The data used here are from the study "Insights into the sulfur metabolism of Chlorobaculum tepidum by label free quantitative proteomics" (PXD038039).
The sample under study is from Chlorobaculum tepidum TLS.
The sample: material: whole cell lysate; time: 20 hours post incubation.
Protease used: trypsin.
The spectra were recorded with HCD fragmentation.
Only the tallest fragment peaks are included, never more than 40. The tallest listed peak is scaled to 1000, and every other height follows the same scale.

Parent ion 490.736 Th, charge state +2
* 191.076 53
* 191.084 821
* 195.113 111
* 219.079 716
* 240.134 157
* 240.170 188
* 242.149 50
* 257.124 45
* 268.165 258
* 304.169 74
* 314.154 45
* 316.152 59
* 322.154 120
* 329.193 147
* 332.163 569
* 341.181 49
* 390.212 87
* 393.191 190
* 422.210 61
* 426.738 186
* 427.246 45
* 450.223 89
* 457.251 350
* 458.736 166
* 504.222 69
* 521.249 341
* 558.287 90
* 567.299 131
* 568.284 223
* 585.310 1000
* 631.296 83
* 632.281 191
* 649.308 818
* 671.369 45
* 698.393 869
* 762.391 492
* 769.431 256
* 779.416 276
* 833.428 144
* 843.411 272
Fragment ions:
y2 322.154
y3 393.191
y4 521.249
y5 649.308
y6 762.391
y7 833.428
b2 219.079
b3 332.163
y3-CH4SO 329.193
y4-CH4SO 457.251
y4-NH3 504.222
y5-CH4SO 585.310
y5-NH3 632.281
y6-CH4SO 698.393
y7-CH4SO 769.431
b3-CH4SO 268.165
b3-H2O 314.154
a2 191.084
a3 304.169
precursor-CH4SO++ 458.736
internal IQ 242.149
internal QQ 257.124
Sequences that fit:
#1 M[Oxidation]AIQQAM[Oxidation]R	near certain, 99%
Mods: oxidation on M1 and oxidation on M7
Formula: C38H69N13O13S2
Calculated mass: 979.4579 Da
Explained intensity: 78%
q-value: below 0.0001
From protein: Small ribosomal subunit protein uS3 (rpsC, Q8KAH8)
Location: 138-145
Stretches of unproven order: M7-R8